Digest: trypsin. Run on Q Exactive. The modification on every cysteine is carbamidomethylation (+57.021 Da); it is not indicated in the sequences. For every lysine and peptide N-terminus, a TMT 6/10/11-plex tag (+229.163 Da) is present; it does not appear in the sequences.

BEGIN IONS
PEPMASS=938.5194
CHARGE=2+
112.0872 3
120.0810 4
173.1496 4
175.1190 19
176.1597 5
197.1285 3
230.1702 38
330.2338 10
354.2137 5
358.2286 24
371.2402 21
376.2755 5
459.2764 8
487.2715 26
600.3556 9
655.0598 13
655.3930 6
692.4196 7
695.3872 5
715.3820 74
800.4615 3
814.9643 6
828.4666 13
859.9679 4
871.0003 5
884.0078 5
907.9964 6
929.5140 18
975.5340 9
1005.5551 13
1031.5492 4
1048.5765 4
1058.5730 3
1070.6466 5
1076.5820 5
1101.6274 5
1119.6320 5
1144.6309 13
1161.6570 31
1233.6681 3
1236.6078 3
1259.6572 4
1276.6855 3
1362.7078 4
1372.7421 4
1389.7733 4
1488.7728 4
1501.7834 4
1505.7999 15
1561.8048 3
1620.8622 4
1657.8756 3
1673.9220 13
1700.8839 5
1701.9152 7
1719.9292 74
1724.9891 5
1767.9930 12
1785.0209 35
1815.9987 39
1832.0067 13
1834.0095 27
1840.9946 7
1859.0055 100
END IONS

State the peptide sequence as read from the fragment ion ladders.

Converting the precursor at m/z 938.5194 (2+) to neutral mass gives 1875.024 Da.

Stepping through the y ions from the C-terminus, beginning from water plus a proton (19.018):
y1 175.1190: +156.1012 = R
y3 371.2402: +196.1212 = a gap, perhaps P + V
y(n) 800.4615: +429.2213 = residues left unassigned
y(n) 1048.5765: +248.1150 = a gap, perhaps F + T
y(n) 1161.6570: +113.0805 = L/I
y(n) 1276.6855: +115.0285 = D
y(n) 1389.7733: +113.0878 = L/I
Spacing between the final y ion and MH+: 486.26 = a gap, perhaps C(+57.02) + P, or E + Q, after taking off the terminal +229.16

Here is the b series, read from the N-terminus and starting from a proton (1.007):
b1 358.2286: +357.2213 = Q with the terminal +229.16
b2 487.2715: +129.0429 = E
b3 600.3556: +113.0841 = L/I
b4 715.3820: +115.0264 = D
b5 828.4666: +113.0846 = L/I
b6 975.5340: +147.0674 = F
b7 1076.5820: +101.0480 = T
b8 1236.6078: +160.0258 = C(+57.02)
b10 1505.7999: +269.1921 = a gap, perhaps L/I + R
b12 1701.9152: +196.1153 = a gap, perhaps P + V
Step from the final b ion to the whole peptide (MH+ - H2O): 156.11 = R

These steps get as far as QELDLFTC<gap 269.1921><gap 196.1153>R, leaving the gaps open. Read L as L or I.

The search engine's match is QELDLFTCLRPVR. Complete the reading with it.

269.1921 Da is LR, whose residues add up to 269.185.
196.1153 Da is PV, whose residues add up to 196.121.
Total: 1875.024 Da calculated, 1875.024 Da from the precursor.

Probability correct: 0.99
Fragment annotation:
m/z 175.1190: y1
m/z 371.2402: y3
m/z 800.4615: y6
m/z 1048.5765: y8
m/z 1161.6570: y9
m/z 1276.6855: y10
m/z 1389.7733: y11
m/z 695.3872: y11^2
m/z 358.2286: b1
m/z 487.2715: b2
m/z 600.3556: b3
m/z 715.3820: b4
m/z 828.4666: b5
m/z 975.5340: b6
m/z 1076.5820: b7
m/z 1236.6078: b8
m/z 1505.7999: b10
m/z 1701.9152: b12
m/z 354.2137: y3-17
m/z 1031.5492: y8-17
m/z 1144.6309: y9-17
m/z 1259.6572: y10-17
m/z 1372.7421: y11-17
m/z 1501.7834: y12-17
m/z 1058.5730: b7-18
m/z 1488.7728: b10-17
m/z 330.2338: a1
m/z 459.2764: a2
m/z 1673.9220: a12
m/z 929.5140: precursor-18^2
m/z 197.1285: internal PV
m/z 112.0872: imm. R-17
m/z 120.0810: imm. F
m/z 230.1702: whole tag